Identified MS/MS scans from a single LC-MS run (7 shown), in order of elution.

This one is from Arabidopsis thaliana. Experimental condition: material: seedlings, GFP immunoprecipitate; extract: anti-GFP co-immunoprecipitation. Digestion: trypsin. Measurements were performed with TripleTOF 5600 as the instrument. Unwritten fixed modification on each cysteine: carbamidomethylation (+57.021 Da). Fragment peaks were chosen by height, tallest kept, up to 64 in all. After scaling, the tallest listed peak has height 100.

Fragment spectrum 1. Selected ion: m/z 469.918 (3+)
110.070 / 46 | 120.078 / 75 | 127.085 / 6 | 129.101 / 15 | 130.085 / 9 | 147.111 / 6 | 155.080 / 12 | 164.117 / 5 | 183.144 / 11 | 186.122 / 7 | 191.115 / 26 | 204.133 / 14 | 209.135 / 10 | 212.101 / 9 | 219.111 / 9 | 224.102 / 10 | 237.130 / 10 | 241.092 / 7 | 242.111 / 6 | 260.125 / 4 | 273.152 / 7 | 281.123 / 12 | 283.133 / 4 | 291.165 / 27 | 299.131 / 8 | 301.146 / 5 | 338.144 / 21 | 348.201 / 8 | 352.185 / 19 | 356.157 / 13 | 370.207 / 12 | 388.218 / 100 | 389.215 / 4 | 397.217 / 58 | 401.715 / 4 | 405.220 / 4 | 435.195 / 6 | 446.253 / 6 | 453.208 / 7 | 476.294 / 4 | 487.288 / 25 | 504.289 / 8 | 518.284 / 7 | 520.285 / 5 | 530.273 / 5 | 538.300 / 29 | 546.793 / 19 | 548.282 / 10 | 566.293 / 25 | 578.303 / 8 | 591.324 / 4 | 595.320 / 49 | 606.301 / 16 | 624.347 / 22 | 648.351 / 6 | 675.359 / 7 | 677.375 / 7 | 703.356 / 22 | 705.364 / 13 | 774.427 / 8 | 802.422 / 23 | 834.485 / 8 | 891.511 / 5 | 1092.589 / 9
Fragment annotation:
147.11	y1 +K
204.13	y2 +G
291.17	y3 +S
388.22	y4 +P
487.29	y5 +V
624.35	y6 +H
834.49	y8 +PI
891.51	y9 +G
446.25	y9^2
518.28	y11^2 +GS
1092.59	y12 +G
546.79	y12^2
595.32	y13^2 +P
397.22	y13^3
219.11	b2 +AF
129.10	y1-H2O
130.09	y1-NH3
186.12	y2-H2O
273.15	y3-H2O
370.21	y4-H2O
191.12	a2
155.08	internal PG
212.10	internal PGG
224.10	internal SGP-H2O
242.11	internal SGP
348.20	internal PIH
356.16	internal PGGSG
453.21	internal PGGSGP
110.07	immonium H
120.08	immonium F
Best hit: AFPGGSGPIHVPSGK
Estimated probability: 0.99
Mods: none
Monoisotopic mass: 1406.7306 Da
Explained intensity: 65%
Cleavages seen: 11 of 14
Order not fixed by the main ion series: A1-F2, G5-S6, P8-I9

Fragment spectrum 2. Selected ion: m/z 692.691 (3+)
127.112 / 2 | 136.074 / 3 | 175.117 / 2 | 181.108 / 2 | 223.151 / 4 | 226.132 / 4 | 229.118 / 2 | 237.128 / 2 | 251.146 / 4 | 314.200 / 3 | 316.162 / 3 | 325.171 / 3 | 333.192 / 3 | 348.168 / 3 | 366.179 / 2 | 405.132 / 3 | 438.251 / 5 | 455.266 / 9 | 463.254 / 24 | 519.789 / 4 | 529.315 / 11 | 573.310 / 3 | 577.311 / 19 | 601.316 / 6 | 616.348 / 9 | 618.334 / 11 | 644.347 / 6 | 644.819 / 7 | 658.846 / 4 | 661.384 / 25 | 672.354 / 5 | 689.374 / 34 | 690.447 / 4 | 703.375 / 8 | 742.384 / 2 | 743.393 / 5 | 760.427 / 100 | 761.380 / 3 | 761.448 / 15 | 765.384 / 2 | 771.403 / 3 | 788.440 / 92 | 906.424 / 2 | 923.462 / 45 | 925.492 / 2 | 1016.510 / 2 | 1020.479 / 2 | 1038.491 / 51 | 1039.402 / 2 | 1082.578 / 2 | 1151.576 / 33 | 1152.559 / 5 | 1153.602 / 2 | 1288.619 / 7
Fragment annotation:
175.12	y1 +R
333.19	y3 +GT
529.32	y5 +PV
616.35	y6 +S
703.38	y7 +S
923.46	y9 +YG
1038.49	y10 +D
1151.58	y11 +L
1288.62	y12 +H
644.82	y12^2
455.27	b4
618.33	b5 +Y
689.37	b6 +A
788.44	b7 +V
925.49	b8 +H
463.25	b8^2
519.79	b9^2 +L
1153.60	b10 +D
577.31	b10^2
658.85	b11^2 +Y
316.16	y3-NH3
742.38	y8-H2O
906.42	y9-NH3
1020.48	y10-H2O
438.25	b4-NH3
601.32	b5-NH3
672.35	b6-NH3
771.40	b7-NH3
765.38	b14-H2O^2
661.38	a6
229.12	internal LD
366.18	internal HLD
136.07	immonium Y
Best hit: RNALYAVHLDYGSSPVGTR
Estimated probability: 0.99
Mods: none
Monoisotopic mass: 2075.0548 Da
Explained intensity: 71%
Cleavages seen: 13 of 18
Order not fixed by the main ion series: R1-L4, P15-V16, G17-T18

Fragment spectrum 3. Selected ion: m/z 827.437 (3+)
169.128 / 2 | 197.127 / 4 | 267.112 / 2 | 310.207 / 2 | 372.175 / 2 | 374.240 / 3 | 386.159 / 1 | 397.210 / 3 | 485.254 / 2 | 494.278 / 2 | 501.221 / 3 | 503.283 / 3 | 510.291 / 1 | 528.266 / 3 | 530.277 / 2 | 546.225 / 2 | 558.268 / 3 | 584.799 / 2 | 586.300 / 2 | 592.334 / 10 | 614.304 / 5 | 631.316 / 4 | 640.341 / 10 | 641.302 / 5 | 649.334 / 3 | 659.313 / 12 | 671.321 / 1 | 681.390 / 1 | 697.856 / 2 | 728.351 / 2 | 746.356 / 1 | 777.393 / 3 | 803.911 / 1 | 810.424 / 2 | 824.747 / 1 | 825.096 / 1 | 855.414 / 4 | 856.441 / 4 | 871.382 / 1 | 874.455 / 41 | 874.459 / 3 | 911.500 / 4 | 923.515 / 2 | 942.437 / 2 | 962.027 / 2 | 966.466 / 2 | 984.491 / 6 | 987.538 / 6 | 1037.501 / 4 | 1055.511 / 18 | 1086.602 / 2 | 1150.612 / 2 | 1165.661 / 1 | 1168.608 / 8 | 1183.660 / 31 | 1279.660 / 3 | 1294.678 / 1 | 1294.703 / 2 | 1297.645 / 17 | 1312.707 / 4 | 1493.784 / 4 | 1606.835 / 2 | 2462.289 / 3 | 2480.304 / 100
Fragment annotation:
374.24	y4
503.28	y5 +E
640.34	y6 +H
777.39	y7 +H
874.46	y8 +P
987.54	y9 +I
494.28	y9^2
1086.60	y10 +V
1183.66	y11 +P
592.33	y11^2
1312.71	y12 +E
911.50	y17^2
962.03	y18^2 +T
558.27	b5
659.31	b6 +T
984.49	b9 +PVE
1055.51	b10 +A
528.27	b10^2
1168.61	b11 +I
584.80	b11^2
1297.65	b12 +E
649.33	b12^2
697.86	b13^2 +P
1493.78	b14 +V
1606.84	b15 +I
856.44	y8-H2O
1165.66	y11-H2O
1294.68	y12-H2O
641.30	b6-H2O
966.47	b9-H2O
1037.50	b10-H2O
530.28	a5
2480.30	precursor
197.13	internal PV
267.11	internal HE
397.21	internal PVEA
501.22	internal PHHE
510.29	internal PVEAI
614.30	internal PHHEL
Best hit: LSGYHTPVEAIEPVIPHHELGGK
Estimated probability: 0.99
Mods: none
Monoisotopic mass: 2479.2860 Da
Explained intensity: 87%
Cleavages seen: 13 of 22
Order not fixed by the main ion series: L1-H5, P7-E9, L20-K23

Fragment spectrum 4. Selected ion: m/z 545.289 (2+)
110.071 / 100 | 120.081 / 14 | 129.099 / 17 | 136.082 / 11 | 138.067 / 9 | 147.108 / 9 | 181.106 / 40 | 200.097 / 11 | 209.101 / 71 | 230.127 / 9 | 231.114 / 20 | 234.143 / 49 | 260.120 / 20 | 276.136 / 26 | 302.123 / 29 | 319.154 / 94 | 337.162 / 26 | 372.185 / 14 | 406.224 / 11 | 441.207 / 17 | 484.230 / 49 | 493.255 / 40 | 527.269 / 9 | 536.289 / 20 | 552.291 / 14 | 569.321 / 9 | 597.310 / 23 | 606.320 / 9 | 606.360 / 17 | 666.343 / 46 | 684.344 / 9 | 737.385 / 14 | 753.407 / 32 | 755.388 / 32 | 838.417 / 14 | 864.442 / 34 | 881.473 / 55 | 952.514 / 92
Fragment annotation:
234.14	y2 +SK
406.22	y4 +AT
493.26	y5 +S
753.41	y7 +FL
881.47	y8 +Q
952.51	y9 +A
209.10	b2 +HA
337.16	b3 +Q
484.23	b4 +F
597.31	b5 +L
684.34	b6 +S
755.39	b7 +A
864.44	y8-NH3
319.15	b3-H2O
666.34	b6-H2O
737.39	b7-H2O
838.42	b8-H2O
181.11	a2
569.32	a5
536.29	precursor-H2O^2
110.07	immonium H
120.08	immonium F
Best hit: HAQFLSATSK
Estimated probability: 0.99
Mods: none
Monoisotopic mass: 1088.5615 Da
Explained intensity: 78%
Cleavages seen: 8 of 9
Order not fixed by the main ion series: S9-K10

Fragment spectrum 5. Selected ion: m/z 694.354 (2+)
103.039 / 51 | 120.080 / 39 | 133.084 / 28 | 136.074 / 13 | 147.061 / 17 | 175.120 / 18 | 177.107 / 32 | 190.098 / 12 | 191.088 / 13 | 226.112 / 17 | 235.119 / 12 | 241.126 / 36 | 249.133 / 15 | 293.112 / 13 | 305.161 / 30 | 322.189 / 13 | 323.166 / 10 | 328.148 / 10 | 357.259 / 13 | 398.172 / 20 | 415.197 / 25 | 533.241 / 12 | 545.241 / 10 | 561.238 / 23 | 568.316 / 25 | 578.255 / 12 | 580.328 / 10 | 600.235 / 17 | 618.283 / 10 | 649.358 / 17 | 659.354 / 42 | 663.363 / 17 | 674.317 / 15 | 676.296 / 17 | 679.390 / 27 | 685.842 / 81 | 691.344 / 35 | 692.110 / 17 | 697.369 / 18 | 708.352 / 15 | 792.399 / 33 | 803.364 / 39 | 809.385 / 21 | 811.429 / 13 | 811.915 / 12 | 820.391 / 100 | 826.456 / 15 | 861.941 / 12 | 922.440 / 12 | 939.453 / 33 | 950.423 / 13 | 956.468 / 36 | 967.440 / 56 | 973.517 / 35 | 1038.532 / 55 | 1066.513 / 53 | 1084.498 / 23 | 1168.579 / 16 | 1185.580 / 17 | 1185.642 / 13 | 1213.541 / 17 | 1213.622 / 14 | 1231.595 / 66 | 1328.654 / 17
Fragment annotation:
175.12	y1 +R
322.19	y2 +F
568.32	y4 +FV
697.37	y5 +E
973.52	y7 +YI
1231.60	y9 +EE
415.20	b3 +REE
578.26	b4 +Y
691.34	b5 +I
820.39	b6 +E
967.44	b7 +F
1066.51	b8 +V
305.16	y2-NH3
398.17	b3-NH3
561.24	b4-NH3
674.32	b5-NH3
803.36	b6-NH3
950.42	b7-NH3
1038.53	a8
685.84	precursor-NH3^2
293.11	internal EY
120.08	immonium F
136.07	immonium Y
Best hit: REEYIEFVFR
Estimated probability: 0.99
Mods: none
Monoisotopic mass: 1386.6932 Da
Explained intensity: 51%
Cleavages seen: 8 of 9
Order not fixed by the main ion series: none

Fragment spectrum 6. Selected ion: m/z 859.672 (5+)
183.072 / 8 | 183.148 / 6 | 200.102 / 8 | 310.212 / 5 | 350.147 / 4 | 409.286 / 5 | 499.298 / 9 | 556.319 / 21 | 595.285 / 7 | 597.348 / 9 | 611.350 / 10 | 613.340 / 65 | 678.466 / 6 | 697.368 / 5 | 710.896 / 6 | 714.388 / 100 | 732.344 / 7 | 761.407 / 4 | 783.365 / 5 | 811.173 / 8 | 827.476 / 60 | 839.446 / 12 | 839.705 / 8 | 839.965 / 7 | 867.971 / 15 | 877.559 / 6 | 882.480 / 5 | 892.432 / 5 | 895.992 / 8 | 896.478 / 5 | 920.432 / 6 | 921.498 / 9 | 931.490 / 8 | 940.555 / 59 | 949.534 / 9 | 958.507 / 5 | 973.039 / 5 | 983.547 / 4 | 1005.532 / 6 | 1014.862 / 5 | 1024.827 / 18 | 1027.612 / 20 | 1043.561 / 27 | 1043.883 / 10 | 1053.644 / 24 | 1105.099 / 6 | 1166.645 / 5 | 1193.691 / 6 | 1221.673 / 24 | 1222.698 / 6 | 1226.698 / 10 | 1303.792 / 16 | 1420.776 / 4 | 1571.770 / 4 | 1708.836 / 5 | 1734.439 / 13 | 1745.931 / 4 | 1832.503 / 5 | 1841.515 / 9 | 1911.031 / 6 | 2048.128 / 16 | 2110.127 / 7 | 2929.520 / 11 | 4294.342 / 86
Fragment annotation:
499.30	y4
556.32	y5 +G
613.34	y6 +G
714.39	y7 +T
827.48	y8 +I
940.56	y9 +L
1053.64	y10 +I
1303.79	y12 +HI
949.53	y17^2
1043.56	y19^2 +TS
1166.65	y21^2 +FV
2048.13	y38^2
200.10	b2 +AQ
877.56	b8
1226.70	b11 +PHD
1420.78	b13 +GH
710.90	b13^2
895.99	b17^2
931.49	b18^2 +A
2110.13	b20 +TF
1105.10	b21^2 +V
1734.44	b32^2
1841.52	b34^2 +IT
697.37	y7-NH3
973.04	b19-H2O^2
1832.50	b34-H2O^2
4294.34	precursor
310.21	internal PLV
350.15	internal PHD
595.29	internal PERPD
678.47	internal PLVVLR
732.34	internal PERPDH
Best hit: AQPLVVLRPHDGHPVSSATFVTSPERPDHIILITGGPLNR
Estimated probability: 0.90
Mods: none
Monoisotopic mass: 4293.3135 Da
Explained intensity: 71%
Cleavages seen: 18 of 39
Order not fixed by the main ion series: A1-Q2, P3-R8, P9-D11, G12-H13, P14-S17, T22-S23, P24-D28, H29-I30, P37-R40

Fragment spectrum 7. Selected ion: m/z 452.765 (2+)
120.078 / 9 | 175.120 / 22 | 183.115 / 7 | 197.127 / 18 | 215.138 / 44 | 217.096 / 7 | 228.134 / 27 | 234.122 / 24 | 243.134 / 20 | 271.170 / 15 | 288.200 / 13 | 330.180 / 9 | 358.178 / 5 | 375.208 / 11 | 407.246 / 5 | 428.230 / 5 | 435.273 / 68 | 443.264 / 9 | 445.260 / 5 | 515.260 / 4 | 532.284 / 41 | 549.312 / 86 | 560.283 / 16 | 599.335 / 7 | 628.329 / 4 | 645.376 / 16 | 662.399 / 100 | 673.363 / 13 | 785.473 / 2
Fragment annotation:
175.12	y1 +R
288.20	y2 +L
435.27	y3 +F
549.31	y4 +N
662.40	y5 +L
243.13	b2 +EL
532.28	y4-NH3
645.38	y5-NH3
215.14	a2
228.13	internal LN
Best hit: ELLNFLR
Estimated probability: 0.98
Mods: none
Monoisotopic mass: 903.5178 Da
Explained intensity: 71%
Cleavages seen: 5 of 6
Order not fixed by the main ion series: E1-L2